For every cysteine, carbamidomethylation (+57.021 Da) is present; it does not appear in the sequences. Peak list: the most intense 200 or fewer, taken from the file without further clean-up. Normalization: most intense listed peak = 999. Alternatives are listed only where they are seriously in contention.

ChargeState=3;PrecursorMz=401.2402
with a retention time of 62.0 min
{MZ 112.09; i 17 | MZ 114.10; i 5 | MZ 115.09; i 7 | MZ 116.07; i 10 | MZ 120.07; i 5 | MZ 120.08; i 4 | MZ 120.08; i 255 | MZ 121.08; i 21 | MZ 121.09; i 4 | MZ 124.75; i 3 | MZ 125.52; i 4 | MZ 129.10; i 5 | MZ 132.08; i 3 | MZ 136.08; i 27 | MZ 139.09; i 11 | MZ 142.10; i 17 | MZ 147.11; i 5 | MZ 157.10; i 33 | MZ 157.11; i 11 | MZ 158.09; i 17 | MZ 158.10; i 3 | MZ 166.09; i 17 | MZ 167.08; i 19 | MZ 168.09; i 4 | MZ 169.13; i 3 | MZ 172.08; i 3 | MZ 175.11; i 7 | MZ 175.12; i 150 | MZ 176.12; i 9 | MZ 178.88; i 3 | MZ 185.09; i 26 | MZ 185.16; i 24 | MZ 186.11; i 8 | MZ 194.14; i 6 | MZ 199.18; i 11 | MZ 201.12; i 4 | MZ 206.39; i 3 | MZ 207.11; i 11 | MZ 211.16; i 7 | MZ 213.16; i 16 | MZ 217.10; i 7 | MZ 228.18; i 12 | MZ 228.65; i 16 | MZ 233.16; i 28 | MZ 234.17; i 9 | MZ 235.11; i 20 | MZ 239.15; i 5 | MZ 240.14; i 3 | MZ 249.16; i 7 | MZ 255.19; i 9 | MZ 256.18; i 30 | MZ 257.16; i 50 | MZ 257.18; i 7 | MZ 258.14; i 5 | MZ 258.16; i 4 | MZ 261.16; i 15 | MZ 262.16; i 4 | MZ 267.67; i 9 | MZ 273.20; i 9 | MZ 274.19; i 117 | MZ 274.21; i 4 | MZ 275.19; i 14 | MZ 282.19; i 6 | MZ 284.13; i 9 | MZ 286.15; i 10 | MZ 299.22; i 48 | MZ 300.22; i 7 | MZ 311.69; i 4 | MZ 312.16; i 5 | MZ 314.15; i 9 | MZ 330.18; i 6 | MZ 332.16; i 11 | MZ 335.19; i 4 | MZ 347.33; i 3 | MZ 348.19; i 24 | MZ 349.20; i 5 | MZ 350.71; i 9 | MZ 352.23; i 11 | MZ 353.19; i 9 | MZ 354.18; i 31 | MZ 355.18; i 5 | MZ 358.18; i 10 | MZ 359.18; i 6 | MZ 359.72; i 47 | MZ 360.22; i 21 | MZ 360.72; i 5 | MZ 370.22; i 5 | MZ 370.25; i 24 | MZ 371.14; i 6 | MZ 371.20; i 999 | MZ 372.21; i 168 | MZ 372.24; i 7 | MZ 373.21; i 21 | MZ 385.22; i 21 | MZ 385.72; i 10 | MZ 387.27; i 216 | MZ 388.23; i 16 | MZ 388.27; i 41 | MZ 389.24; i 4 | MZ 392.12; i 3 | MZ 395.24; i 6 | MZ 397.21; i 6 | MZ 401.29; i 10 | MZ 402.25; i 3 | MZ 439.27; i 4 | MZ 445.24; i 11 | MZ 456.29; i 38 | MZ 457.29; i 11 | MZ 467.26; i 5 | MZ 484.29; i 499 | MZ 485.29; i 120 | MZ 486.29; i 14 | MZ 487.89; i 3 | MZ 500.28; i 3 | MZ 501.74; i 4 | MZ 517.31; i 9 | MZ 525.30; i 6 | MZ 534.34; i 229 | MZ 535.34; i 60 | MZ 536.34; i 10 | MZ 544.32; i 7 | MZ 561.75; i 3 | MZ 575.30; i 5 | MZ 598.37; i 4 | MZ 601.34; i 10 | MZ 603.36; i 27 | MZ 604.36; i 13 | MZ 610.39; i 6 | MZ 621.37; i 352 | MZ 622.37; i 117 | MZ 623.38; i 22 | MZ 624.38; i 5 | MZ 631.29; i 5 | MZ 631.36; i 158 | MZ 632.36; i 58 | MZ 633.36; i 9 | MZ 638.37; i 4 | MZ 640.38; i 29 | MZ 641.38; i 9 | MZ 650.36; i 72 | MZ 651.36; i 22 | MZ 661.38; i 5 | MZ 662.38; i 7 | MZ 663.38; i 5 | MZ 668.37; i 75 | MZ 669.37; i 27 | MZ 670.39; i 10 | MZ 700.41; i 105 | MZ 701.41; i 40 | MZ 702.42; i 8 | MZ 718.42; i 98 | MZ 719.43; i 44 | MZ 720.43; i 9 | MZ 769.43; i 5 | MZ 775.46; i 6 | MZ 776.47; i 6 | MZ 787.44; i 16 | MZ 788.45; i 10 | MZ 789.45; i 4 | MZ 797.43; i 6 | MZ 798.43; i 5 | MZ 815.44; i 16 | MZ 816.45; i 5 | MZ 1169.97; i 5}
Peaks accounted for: 175.12: y1 +R; 274.19: y2 +V; 387.27: y3 +L; 194.14: y3++; 534.34: y4 +F; 267.67: y4++; 621.37: y5 +S; 718.42: y6 +P; 359.72: y6++; 256.18: b2 +RV; 371.20: b3 +D; 186.11: b3++; 484.29: b4 +I; 668.37: b6 +PS; 815.44: b7 +F; 157.11: y1-H2O; 158.09: y1-NH3; 257.16: y2-NH3; 370.25: y3-NH3; 517.31: y4-NH3; 603.36: y5-H2O; 700.41: y6-H2O; 350.71: y6-H2O++; 239.15: b2-NH3; 120.08: b2-NH3++; 353.19: b3-H2O; 354.18: b3-NH3; 467.26: b4-NH3; 650.36: b6-H2O; 797.43: b7-H2O; 228.18: a2; 456.29: a4; 640.38: a6; 787.44: a7; 395.24: prec-H2O+++; 157.10: PS-CO internal; 167.08: PS-H2O internal; 185.09: PS internal; 185.16: LV-CO internal; 207.11: SF-CO internal; 213.16: LV internal; 217.10: SF-H2O internal; 233.16: FL-CO internal; 235.11: SF internal; 261.16: FL internal; 314.15: PSF-H2O internal; 330.18: SFL-H2O internal; 332.16: PSF internal; 348.19: SFL internal; 445.24: IPSF internal; 112.09: immonium R-NH3; 158.10: PS-CO internal isotope; 168.09: PS-H2O internal isotope; 176.12: y1 isotope; 234.17: FL-CO internal isotope; 257.18: b2 isotope; 258.16: y2-NH3 isotope; 262.16: FL internal isotope; 275.19: y2 isotope; 349.20: SFL internal isotope; 355.18: b3-NH3 isotope; 360.22: y6++ isotope; 360.72: y6++ 2nd isotope; 372.21: b3 isotope; 373.21: b3 2nd isotope; 388.27: y3 isotope; 457.29: a4 isotope; 485.29: b4 isotope; 486.29: b4 2nd isotope; 535.34: y4 isotope; 536.34: y4 2nd isotope; 622.37: y5 isotope; 623.38: y5 2nd isotope; 624.38: y5 3rd isotope; 641.38: a6 isotope; 651.36: b6-H2O isotope; 669.37: b6 isotope; 701.41: y6-H2O isotope; 702.42: y6-H2O 2nd isotope; 719.43: y6 isotope; 720.43: y6 2nd isotope; 788.45: a7 isotope; 789.45: a7 2nd isotope; 798.43: b7-H2O isotope; 816.45: b7 isotope
Best candidate: RVDIPSFLVR
Match probability: 0.99
Close rivals: none found
PTMs: none | Chemical formula: C55H92N16O14 | Theoretical neutral mass: 1200.6979 Da | Explained intensity: 85% | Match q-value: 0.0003 | Precursor neutral mass: 1200.699 Da | Order not fixed by the main ion series: R1-V2

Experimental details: Proteins were subjected to digestion with trypsin. The peptide ions were fragmented by HCD; the mass spectrometer was Orbitrap Exploris 480.